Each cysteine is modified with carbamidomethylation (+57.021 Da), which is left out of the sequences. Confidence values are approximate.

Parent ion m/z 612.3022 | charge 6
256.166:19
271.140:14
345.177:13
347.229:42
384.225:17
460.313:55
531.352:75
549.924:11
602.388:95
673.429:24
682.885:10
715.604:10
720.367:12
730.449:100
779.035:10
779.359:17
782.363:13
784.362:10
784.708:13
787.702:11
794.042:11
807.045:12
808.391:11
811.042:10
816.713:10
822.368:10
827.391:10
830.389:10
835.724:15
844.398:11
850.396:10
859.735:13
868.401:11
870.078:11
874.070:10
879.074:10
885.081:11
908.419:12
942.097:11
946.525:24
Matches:
#1 ATATSTTASPLRDGFGGQDGGELRPLQSEGAAALVTK and a calcium ion in place of two protons (+37.947 Da), position not fixed by the fragments: 0.40
Peaks accounted for:
256.166  int. AAL
271.140  int. GAAA
345.177  b4
347.229  y3
460.313  y4
531.352  y5
602.388  y6
673.429  y7
730.449  y8
908.419  b27³⁺
946.525  y10

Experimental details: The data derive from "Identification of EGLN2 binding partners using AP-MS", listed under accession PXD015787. This sample is of Homo sapiens origin. Protease used: trypsin. Run on Q Exactive, fragmented with HCD.